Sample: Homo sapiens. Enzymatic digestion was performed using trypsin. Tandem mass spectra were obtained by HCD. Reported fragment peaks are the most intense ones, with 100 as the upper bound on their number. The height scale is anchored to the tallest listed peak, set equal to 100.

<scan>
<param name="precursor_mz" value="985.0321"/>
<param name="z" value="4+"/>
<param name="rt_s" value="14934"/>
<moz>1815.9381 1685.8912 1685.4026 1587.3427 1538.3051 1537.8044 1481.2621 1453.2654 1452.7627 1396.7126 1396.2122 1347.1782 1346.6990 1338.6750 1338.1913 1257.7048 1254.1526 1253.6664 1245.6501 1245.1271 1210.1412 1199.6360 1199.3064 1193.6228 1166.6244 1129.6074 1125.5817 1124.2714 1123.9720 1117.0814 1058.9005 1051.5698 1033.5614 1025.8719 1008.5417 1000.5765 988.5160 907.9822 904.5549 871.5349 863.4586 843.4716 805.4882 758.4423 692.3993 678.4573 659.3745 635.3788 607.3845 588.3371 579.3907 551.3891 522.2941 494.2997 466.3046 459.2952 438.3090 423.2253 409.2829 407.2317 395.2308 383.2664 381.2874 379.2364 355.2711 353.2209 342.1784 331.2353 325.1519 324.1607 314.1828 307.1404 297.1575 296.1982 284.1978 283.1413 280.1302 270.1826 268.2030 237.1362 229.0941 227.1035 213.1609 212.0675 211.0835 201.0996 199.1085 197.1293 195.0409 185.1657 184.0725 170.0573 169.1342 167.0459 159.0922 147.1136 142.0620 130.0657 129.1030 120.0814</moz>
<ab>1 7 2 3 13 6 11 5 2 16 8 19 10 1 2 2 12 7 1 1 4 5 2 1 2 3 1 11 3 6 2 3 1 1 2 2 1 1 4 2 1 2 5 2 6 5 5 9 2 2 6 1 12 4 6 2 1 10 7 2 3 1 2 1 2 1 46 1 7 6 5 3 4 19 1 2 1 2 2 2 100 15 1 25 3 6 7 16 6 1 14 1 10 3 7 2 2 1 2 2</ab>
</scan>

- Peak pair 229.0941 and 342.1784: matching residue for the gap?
  The match is leucine or isoleucine (L/I): gap 113.0843, residue mass 113.0841.

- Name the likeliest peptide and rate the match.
  NNIPEPVVIGIVWSSVMSTVEWNKKEELVAEQAIK
Confidence: 0.99

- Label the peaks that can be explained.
  b2 229.0941, b3 342.1784, b2-NH3 212.0675, internal PVV 296.1982, internal PV 197.1293, y24++ isotope 1396.7126, internal PE 227.1035, y27++ isotope 1538.3051, internal PEPVV 522.2941, y26++ 1481.2621, internal PEPV 423.2253, internal PV-CO 169.1342, y23++ 1346.6990, internal PEPVVI 635.3788, y24++ 1396.2122, internal PE-CO 199.1085, b3-NH3 325.1519, y22++ 1253.6664, y14 1685.8912, internal PVVI 409.2829, W immonium 159.0922, a2 201.0996, internal PVVIGI 579.3907, y27++ 1537.8044, internal PVVIG 466.3046, b3-H2O 324.1607, y19++ 1117.0814, y32+++ isotope 1199.6360, y6 659.3745, a3 314.1828, y25++ isotope 1453.2654, y21++ 1210.1412, y18++ 1051.5698, b2-H2O 211.0835, y10 1129.6074, y28++ 1587.3427, y25++ 1452.7627, y11 1257.7048, y7 758.4423, y4 459.2952, y5 588.3371, y14++ 843.4716, y1 147.1136, internal VIG 270.1826, y32+++ 1199.3064, y1-H2O 129.1030, y23-NH3++ 1338.1913, y20++ 1166.6244, y8 871.5349, y30++ 1685.4026, y9 1000.5765, internal VIGI 383.2664, internal VI-CO 185.1657, internal IGI 284.1978, y15++ 907.9822, b10 1033.5614, internal VI 213.1609, y3 331.2353, b8 863.4586, y22-NH3++ 1245.1271

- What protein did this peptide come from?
  eIF5-mimic protein 2 (BZW1, Q7L1Q6), residues 285 to 319.

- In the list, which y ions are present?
  y1, y3, y4, y5, y6, y7, y8, y9, y10, y11, y14, y15, y18, y19, y20, y21, y22, y23, y24, y25, y26, y27, y28, y30 and y32.